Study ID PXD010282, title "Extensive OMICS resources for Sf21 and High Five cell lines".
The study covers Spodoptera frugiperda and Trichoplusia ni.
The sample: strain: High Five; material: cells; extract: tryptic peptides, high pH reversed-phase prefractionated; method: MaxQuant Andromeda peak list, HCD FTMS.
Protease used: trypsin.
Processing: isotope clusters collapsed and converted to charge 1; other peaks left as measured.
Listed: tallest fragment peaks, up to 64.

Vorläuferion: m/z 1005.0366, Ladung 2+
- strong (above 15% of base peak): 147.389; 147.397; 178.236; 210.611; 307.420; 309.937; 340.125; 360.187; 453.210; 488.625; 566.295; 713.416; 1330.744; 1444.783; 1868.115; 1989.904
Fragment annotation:
ion	m/z
y6	713.416
b3 +(-17.03)-QNN	340.125
b4 +I	453.210
b5 +I	566.295
Best candidate: (-17.03)-QNNIILMSAAEKPEILNK (toss-up, 60%) or anything else (toss-up, 40%)
Observed mass: 2008.059 Da